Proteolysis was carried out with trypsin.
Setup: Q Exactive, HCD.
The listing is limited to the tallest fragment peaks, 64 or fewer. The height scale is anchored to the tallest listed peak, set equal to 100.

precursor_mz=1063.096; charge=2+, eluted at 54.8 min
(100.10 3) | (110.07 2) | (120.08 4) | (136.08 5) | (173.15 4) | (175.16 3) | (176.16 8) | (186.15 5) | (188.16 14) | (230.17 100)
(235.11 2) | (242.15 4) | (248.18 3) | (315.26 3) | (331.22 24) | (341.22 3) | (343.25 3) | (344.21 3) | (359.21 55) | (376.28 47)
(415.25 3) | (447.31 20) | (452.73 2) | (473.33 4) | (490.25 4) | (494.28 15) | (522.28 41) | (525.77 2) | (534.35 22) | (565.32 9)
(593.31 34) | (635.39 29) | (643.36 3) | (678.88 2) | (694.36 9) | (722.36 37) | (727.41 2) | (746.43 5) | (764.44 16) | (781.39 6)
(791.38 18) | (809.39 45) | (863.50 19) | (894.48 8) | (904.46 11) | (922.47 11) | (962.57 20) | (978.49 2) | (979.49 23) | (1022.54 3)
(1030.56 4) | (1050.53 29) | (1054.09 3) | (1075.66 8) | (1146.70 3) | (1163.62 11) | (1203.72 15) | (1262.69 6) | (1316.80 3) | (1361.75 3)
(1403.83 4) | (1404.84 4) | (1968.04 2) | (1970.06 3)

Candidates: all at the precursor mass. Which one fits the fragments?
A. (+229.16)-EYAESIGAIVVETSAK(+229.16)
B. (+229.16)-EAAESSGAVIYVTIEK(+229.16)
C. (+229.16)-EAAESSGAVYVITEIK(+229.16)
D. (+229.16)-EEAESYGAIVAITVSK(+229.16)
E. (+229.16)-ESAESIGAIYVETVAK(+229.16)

Option A, (+229.16)-EYAESIGAIVVETSAK(+229.16).

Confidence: confident, 99%
Matched peaks:
y1: 376.28
y2: 447.31
y3: 534.35
y4: 635.39
y5: 764.44
y6: 863.50
y7: 962.57
y8: 1075.66
y9: 1146.70
y10: 1203.72
y11: 1316.80
y12: 1403.83
b1: 359.21
b2: 522.28
b3: 593.31
b4: 722.36
b5: 809.39
b6: 922.47
b7: 979.49
b8: 1050.53
b9: 1163.62
b10: 1262.69
b11: 1361.75
y5-H2O: 746.43
b5-H2O: 791.38
b6-H2O: 904.46
a1: 331.22
a2: 494.28
a3: 565.32
a4: 694.36
a5: 781.39
a6: 894.48
a8: 1022.54
parent-H2O^2: 1054.09
int YA: 235.11
int IGA: 242.15
int GAIV: 341.22
Y immonium: 136.08
tag ion: 230.17
y12+i: 1404.84